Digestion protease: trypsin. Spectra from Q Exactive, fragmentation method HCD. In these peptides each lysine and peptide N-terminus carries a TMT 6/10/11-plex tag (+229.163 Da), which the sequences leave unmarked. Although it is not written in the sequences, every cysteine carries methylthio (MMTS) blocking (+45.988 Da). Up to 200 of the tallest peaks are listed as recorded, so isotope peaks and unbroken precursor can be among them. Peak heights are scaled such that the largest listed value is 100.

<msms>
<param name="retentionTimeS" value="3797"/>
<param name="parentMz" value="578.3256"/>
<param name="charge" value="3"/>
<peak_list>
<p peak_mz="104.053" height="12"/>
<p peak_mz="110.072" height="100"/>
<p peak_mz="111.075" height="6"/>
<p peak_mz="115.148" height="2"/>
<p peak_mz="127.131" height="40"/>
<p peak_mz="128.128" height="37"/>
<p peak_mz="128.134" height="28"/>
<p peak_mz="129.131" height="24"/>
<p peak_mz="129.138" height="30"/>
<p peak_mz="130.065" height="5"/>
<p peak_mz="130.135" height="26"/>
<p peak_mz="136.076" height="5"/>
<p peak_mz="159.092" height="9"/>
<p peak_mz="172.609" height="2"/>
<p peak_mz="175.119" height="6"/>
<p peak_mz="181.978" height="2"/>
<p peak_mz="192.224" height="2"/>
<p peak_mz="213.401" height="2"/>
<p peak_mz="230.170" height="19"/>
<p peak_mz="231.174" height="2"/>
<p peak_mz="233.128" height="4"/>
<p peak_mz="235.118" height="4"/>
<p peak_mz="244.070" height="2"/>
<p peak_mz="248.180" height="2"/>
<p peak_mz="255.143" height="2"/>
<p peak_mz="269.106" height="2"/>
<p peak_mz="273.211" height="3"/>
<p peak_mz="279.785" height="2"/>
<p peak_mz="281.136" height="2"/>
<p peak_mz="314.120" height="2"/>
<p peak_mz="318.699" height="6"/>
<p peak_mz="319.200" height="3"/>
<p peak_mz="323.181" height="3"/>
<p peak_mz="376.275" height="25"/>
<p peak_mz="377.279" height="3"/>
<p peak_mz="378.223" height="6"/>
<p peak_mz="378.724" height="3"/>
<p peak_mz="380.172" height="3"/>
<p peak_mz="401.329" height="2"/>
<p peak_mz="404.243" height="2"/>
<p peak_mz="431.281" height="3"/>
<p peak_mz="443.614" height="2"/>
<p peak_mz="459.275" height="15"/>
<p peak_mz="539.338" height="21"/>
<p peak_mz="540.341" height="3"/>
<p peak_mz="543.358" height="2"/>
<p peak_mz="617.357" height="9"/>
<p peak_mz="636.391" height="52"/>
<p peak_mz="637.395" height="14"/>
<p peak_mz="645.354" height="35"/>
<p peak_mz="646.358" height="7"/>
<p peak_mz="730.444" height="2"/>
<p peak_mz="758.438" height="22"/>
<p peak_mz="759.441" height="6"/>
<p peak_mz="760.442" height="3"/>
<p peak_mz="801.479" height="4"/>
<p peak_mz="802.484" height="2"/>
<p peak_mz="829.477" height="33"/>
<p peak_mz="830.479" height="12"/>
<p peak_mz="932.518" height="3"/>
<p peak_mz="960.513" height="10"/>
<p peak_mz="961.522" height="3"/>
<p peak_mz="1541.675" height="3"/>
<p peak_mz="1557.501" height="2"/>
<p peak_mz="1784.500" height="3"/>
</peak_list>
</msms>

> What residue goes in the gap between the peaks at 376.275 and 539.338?
For a gap of 163.063, the match is tyrosine (Y), with residue mass 163.063.

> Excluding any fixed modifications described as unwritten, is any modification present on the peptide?
No modification to report.

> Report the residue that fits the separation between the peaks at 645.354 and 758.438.
The peaks are 113.084 apart, matching leucine or isoleucine (L/I) with residue mass 113.084.

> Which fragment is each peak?
376.28 [y1 +K], 539.34 [y2 +Y], 636.39 [y3 +P], 318.70 [y3^2+], 459.28 [b3 +AGT], 645.35 [b4 +W], 758.44 [b5 +L], 829.48 [b6 +A], 960.51 [b7 +M], 273.21 [a1], 431.28 [a3], 617.36 [a4], 730.44 [a5], 801.48 [a6], 932.52 [a7], 235.12 [internal HP], 269.11 [internal MH], 104.05 [immonium M], 110.07 [immonium H], 136.08 [immonium Y], 159.09 [immonium W], 230.17 [tag ion], 127.13 [tag reporter], 128.13 [tag reporter], 128.13 [tag reporter], 129.13 [tag reporter], 129.14 [tag reporter], 130.14 [tag reporter], 111.08 [immonium H isotope], 231.17 [tag ion isotope], 319.20 [y3^2+ isotope], 377.28 [y1 isotope], 540.34 [y2 isotope], 637.40 [y3 isotope], 646.36 [b4 isotope], 759.44 [b5 isotope], 760.44 [b5 2nd isotope], 802.48 [a6 isotope], 830.48 [b6 isotope], 961.52 [b7 isotope]

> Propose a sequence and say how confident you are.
{"AGTWLAMHPYK": 0.99}

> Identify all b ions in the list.
b3, b4, b5, b6 and b7.